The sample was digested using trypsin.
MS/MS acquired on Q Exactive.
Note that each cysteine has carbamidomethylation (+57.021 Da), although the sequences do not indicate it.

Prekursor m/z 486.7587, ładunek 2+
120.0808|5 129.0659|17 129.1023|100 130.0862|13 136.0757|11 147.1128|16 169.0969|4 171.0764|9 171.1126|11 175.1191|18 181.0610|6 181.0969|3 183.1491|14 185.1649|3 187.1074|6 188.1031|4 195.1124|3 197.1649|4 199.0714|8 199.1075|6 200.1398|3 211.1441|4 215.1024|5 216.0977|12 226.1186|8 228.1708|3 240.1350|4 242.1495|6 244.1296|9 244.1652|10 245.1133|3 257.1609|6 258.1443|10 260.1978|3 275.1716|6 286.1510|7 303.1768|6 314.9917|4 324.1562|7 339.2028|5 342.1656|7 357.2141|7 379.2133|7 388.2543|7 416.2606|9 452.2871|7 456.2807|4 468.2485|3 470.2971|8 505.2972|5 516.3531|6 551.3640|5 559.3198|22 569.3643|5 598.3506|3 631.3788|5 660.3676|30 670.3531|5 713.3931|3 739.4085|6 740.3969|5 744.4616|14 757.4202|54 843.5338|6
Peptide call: TNPTE[+14.0157]IQR (90%)
Monoisotopic mass: 971.5036 Da; Error: -0.8 ppm; Explained intensity: 33%; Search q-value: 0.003; Precursor neutral mass: 971.503 Da
Labelled peaks:
  175.12 y1
  303.18 y2
  416.26 y3
  559.32 y4
  660.37 y5
  757.42 y6
  379.21 y6^2
  216.10 b2
  286.15 y2-NH3
  739.41 y6-H2O
  740.40 y6-NH3
  199.07 b2-NH3
  188.10 a2
  324.16 int. PTE[+14.0157]-H2O
  342.17 int. PTE[+14.0157]